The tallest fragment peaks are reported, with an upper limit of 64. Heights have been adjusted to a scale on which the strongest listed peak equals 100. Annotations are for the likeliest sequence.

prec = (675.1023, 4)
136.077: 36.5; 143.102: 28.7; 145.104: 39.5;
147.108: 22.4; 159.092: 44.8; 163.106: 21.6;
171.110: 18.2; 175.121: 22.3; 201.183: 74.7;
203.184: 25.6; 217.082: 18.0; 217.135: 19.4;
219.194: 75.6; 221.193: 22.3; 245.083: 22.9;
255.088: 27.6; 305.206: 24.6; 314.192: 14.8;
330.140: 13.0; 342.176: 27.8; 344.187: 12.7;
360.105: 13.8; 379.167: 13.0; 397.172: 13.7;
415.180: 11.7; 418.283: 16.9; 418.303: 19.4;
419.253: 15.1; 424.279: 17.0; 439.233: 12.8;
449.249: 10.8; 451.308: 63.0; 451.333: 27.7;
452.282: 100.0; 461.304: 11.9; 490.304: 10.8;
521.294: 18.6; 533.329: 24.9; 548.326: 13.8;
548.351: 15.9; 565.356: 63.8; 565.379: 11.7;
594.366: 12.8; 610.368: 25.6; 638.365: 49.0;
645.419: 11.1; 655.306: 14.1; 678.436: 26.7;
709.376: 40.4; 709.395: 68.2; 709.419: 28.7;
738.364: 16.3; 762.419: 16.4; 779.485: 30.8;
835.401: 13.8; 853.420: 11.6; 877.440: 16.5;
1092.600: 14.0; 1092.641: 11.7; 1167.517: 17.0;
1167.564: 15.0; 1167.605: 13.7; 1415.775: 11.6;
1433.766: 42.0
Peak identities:
451.308,y1 +K(itraq8)
565.356,y2 +N
678.436,y3 +L
779.485,y4 +T
1092.600,y7 +PTN(deam)
1433.766,y10 +PPF
452.282,b1 +(itraq8)-F
638.365,b2 +W
709.395,b3 +A
1167.564,b7
548.326,y2-17
1415.775,y10-18
424.279,a1
610.368,a2
342.176,int PPF
415.180,int AVDE
439.233,int PPPF
655.306,int PPFPTN(deam)
159.092,imm W
Best candidate: (itraq8)-FWAVDEDPPPFPTN(deam)TLNK(itraq8)
Chance of being right: 0.85
Alternatives: (itraq8)-FWAVDEDPPPFPTNTLNK(itraq8) isolated at M+1, probability 0.10
Deamidation and a 13C precursor both add about 1 Da.
Elemental formula: C112[13C]14H185N27[15N]2O36
Calculated monoisotopic mass: 2696.3947 Da
Precursor mass error: -5.4 ppm
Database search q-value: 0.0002
Observed mass: 2696.380 Da
Residues whose order the peaks leave open: V4-D7, P9-F11, P12-N14

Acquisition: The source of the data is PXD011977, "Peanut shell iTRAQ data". The specimen is from Arachis hypogaea. Recorded for this sample: run type: fraction series; material: shell; extract: high-pH reversed-phase peptide fraction; itraq channels: mixed treatment conditions. Digestion protease: trypsin. Source instrument: TripleTOF 5600.